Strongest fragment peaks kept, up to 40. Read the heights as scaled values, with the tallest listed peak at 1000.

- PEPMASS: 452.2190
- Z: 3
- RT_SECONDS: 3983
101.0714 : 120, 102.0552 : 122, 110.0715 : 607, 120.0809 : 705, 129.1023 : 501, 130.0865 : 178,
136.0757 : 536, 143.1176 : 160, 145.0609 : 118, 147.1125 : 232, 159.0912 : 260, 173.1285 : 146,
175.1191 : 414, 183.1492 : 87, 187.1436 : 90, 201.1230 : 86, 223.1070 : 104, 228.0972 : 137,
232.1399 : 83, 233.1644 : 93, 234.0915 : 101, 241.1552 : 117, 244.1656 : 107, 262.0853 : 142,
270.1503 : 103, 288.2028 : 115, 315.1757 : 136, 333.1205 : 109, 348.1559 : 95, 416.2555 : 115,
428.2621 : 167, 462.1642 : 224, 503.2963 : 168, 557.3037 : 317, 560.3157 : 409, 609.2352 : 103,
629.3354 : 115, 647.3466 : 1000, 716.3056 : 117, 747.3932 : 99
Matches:
1. SC[Propionamide]AEFVSGSQLR: 0.75
Neutral mass: 1353.635 Da
Labelled peaks: y1 = 175.12, y2 = 288.20, y4 = 503.30, y5 = 560.32, y6 = 647.35, b2 = 262.09, b3 = 333.12, b4 = 462.16, b5 = 609.24, y6-H2O = 629.34, y6-H2O 2+ = 315.18, a2 = 234.09, int SG = 145.06, int AEF = 348.16, Q immonium = 101.07, E immonium = 102.06, F immonium = 120.08

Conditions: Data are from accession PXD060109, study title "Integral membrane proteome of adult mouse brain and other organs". The origin of the sample is Mus musculus. Recorded for this sample: genotype: wild type; material: skeletal muscle; extract: integral membrane fraction (carbonate-extracted); time: adult. Proteolysis was carried out with trypsin.